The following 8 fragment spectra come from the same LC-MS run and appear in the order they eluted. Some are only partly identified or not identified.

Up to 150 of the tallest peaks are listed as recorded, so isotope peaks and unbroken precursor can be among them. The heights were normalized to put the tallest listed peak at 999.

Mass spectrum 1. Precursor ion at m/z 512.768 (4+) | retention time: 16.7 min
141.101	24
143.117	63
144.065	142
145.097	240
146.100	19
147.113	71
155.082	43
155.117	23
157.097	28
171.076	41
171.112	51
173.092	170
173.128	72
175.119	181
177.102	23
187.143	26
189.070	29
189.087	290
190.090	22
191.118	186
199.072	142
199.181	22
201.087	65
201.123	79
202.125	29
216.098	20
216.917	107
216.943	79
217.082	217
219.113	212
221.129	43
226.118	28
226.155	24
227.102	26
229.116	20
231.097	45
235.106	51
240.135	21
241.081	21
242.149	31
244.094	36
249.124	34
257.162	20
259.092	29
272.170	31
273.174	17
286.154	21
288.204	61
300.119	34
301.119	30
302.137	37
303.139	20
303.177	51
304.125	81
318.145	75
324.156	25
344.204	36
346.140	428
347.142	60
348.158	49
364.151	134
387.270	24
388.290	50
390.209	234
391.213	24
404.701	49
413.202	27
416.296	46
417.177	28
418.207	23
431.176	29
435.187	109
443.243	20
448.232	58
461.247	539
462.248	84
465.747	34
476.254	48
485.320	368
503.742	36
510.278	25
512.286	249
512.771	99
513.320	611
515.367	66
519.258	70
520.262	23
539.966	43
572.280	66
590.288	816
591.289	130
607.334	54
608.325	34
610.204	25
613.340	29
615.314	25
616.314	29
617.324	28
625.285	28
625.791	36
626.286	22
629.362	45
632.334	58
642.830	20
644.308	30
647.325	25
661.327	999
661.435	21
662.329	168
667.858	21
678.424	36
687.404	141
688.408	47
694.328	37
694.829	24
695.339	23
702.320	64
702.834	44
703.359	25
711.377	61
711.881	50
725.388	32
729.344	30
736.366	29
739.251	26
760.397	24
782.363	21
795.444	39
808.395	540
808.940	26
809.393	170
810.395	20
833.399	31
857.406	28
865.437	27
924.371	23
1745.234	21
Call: TAEEPPQRQPPEPSDLKK selected as M+1
Match probability: 0.80
Other possibilities: none close
Peak annotations:
147.113 → y1
388.290 → y3
687.404 → y6
344.204 → y6(2+)
808.940 → y14(2+)
173.092 → b2
302.137 → b3
431.176 → b4
625.285 → b6
519.258 → b9(2+)
616.314 → b11(2+)
729.344 → b13(2+)
155.082 → b2-18
145.097 → a2
146.100 → a2 iso1
626.286 → b6 iso1
688.408 → y6 iso1

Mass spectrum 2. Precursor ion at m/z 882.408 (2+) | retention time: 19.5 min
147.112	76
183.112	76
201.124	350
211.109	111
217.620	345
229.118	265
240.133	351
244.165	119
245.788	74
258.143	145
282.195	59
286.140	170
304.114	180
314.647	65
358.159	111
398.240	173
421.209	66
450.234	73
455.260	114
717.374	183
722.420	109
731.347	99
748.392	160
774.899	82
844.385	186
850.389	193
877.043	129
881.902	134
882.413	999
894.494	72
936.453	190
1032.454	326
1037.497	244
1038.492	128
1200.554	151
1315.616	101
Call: VEGYNYTGMGNSTNKK selected as M+1
Match probability: 0.90
Other possibilities: none close
Modifications: none
Molecular formula: C74H115N21O27S
Calculated mass: 1761.7992 Da
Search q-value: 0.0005
Taxon: Bos taurus
Stretches of unproven order: V1-E2, Y4-N5, G8-M9, G10-K15
Peak annotations:
147.112 → y1
748.392 → y7
936.453 → y9
1037.497 → y10
1200.554 → y11
229.118 → b2
286.140 → b3
211.109 → b2-18
201.124 → a2
258.143 → a3
881.902 → parent(2+)
1038.492 → y10 iso1

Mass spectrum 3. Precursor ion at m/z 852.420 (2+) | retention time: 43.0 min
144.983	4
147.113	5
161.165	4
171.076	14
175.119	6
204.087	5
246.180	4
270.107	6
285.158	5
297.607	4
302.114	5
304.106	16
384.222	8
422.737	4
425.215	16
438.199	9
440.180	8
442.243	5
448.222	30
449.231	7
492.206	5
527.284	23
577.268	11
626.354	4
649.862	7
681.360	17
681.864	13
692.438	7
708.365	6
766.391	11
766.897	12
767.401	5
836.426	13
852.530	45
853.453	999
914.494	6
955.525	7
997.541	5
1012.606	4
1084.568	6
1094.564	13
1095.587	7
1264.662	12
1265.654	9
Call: GDP[Oxidation]GPP[Oxidation]GPPPLIEP[Oxidation]GMK
Match probability: 0.35
Other possibilities: none close
Peak annotations:
147.113 → y1
448.222 → y4
577.268 → y5
997.541 → y9
1264.662 → y12
681.360 → y13(2+)
766.391 → y15(2+)
440.180 → b5
438.199 → internal P[Oxidation]GPP[Oxidation]G
681.864 → y13(2+) iso1
766.897 → y15(2+) iso1
767.401 → y15(2+) iso2

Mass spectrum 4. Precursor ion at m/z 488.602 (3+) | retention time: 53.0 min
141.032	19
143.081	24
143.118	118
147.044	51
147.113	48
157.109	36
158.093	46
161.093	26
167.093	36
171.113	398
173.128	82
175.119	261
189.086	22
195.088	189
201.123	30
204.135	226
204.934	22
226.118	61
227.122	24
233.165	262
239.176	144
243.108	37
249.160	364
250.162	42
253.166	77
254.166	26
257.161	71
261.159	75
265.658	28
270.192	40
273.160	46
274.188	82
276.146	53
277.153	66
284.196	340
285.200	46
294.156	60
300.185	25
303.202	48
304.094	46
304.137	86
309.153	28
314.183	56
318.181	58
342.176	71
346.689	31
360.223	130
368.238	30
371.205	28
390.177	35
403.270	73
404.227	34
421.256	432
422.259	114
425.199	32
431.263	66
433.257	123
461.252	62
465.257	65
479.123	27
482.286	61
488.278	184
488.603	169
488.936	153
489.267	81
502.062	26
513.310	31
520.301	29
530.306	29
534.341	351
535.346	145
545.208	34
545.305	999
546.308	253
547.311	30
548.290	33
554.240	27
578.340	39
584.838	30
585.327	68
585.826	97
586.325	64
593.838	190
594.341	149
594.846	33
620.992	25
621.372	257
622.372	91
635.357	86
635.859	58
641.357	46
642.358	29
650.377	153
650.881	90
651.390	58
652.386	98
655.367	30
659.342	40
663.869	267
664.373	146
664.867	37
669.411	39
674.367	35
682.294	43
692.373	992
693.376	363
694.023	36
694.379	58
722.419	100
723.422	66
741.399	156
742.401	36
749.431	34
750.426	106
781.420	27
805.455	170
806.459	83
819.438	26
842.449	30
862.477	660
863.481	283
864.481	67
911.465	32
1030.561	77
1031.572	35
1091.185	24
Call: HGVMEQLGIARPR
Match probability: 0.90
Other possibilities: none close
Modifications: none
Molecular formula: C62H106N22O17S
Calculated mass: 1462.7827 Da
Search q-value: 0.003
Taxon: Bos taurus
Stretches of unproven order: G8-P12
Peak annotations:
175.119 → y1
669.411 → y6
520.301 → y9(2+)
585.826 → y10(2+)
635.357 → y11(2+)
663.869 → y12(2+)
195.088 → b2
294.156 → b3
425.199 → b4
554.240 → b5
682.294 → b6
157.109 → y1-18
158.093 → y1-17
482.286 → y4-17
652.386 → y6-17
276.146 → b3-18
167.093 → a2
488.603 → parent(3+)
488.936 → parent(3+) iso1
489.267 → parent(3+) iso2
586.325 → y10(2+) iso1
635.859 → y11(2+) iso1
664.373 → y12(2+) iso1

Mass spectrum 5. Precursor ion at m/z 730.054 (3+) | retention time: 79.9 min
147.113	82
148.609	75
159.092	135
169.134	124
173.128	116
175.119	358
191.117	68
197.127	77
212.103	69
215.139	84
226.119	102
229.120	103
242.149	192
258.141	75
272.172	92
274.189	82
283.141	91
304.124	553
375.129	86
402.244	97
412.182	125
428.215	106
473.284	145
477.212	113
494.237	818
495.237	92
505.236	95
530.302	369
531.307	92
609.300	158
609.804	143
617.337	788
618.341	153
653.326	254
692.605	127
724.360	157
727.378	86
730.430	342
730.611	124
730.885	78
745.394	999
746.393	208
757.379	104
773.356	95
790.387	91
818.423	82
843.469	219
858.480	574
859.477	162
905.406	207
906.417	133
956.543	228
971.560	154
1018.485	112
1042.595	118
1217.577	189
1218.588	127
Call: PNGPQPQADLQALLQSGAQVR
Match probability: 0.99
Other possibilities: none close
Modifications: none
Molecular formula: C93H154N30O31
Calculated mass: 2187.1396 Da
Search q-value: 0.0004
Taxon: Bos taurus
Stretches of unproven order: P1-N2, G3-Q5, P6-A8
Peak annotations:
175.119 → y1
274.189 → y2
402.244 → y3
473.284 → y4
530.302 → y5
617.337 → y6
745.394 → y7
858.480 → y8
971.560 → y9
1042.595 → y10
212.103 → b2
494.237 → b5
790.387 → b8
905.406 → b9
1018.485 → b10
1217.577 → b12
727.378 → y7-18
477.212 → b5-17
773.356 → b8-17
226.119 → internal PQ
229.120 → internal DL
242.149 → internal LQ
283.141 → internal GPQ
412.182 → internal PQAD
428.215 → internal QADL
653.326 → internal PQADLQ
495.237 → b5 iso1
531.307 → y5 iso1
618.341 → y6 iso1
746.393 → y7 iso1
859.477 → y8 iso1
906.417 → b9 iso1
1218.588 → b12 iso1

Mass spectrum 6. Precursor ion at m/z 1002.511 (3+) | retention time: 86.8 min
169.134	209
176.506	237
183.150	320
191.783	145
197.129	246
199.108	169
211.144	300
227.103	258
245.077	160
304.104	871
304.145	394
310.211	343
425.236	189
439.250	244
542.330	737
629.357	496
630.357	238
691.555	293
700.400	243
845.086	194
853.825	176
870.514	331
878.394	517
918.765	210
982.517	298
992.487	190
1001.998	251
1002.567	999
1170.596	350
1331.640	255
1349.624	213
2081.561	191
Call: QLSQQLNGLVSESSSYINGEGLASPANIK selected as M+1
Match probability: 0.55
Other possibilities: none close
Peak annotations:
542.330 → y5
629.357 → y6
700.400 → y7
870.514 → y9
1170.596 → y12
982.517 → b9
630.357 → y6 iso1

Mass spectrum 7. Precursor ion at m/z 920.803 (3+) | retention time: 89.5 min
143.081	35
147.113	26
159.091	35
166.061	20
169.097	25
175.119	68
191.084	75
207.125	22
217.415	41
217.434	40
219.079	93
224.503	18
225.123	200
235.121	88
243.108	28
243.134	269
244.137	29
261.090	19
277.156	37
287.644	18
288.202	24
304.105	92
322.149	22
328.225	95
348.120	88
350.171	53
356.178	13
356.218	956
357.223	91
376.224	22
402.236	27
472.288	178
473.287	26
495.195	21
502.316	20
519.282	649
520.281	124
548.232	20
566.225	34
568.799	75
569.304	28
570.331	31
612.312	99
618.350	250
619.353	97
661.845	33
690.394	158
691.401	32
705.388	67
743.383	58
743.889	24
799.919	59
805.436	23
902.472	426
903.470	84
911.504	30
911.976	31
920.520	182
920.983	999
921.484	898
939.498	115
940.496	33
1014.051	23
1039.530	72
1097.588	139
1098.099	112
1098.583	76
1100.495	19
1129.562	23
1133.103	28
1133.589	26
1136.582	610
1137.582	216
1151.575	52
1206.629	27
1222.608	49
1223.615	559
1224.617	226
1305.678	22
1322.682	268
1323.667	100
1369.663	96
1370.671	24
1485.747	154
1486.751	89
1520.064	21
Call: SMEFAPAEGAGTQDASRPLEVLLLEK selected as M+1
Match probability: 0.60
Other possibilities: none close
Peak annotations:
147.113 → y1
502.316 → y4
1097.588 → y21(2+)
1133.103 → y22(2+)
1206.629 → y23(2+)
219.079 → b2
348.120 → b3
495.195 → b4
566.225 → b5
911.504 → y17-18(2+)
191.084 → a2
1098.099 → y21(2+) iso1

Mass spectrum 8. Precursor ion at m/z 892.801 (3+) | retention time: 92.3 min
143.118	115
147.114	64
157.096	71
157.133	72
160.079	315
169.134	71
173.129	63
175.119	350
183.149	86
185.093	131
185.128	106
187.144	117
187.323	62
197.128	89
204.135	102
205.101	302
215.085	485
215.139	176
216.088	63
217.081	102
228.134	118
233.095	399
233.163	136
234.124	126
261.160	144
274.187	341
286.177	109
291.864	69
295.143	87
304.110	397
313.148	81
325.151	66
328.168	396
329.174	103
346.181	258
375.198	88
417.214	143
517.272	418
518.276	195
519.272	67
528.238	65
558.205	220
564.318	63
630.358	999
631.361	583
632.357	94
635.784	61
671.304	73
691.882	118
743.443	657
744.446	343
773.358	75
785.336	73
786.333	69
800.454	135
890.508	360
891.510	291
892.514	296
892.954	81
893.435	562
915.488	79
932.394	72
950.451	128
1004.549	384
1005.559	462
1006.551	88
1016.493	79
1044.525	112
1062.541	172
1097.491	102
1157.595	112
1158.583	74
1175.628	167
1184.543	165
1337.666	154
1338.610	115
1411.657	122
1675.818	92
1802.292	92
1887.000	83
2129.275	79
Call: KFDLESASAILPSSALEDPELGSLGK selected as M+2
Match probability: 0.85
Other possibilities: none close
Modifications: none
Molecular formula: C118H192N28O42
Calculated mass: 2673.3749 Da
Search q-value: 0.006
Taxon: Bos taurus
Stretches of unproven order: K1-I10, P12-A15, P19-L24
Peak annotations:
147.114 → y1
204.135 → y2
800.454 → y8
915.488 → y9
1044.525 → y10
1157.595 → y11
1062.541 → b10
1175.628 → b11
1158.583 → b11-17

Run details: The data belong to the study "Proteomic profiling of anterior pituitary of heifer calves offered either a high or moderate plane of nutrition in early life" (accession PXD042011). Derived from Bos taurus. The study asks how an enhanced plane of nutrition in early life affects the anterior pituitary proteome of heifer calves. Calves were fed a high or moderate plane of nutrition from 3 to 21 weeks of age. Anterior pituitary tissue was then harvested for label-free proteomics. Sample conditions: material: anterior pituitary; time: 21 weeks of age. The peptides result from digestion with trypsin. Spectra were acquired by HCD fragmentation; the instrument was Q Exactive HF.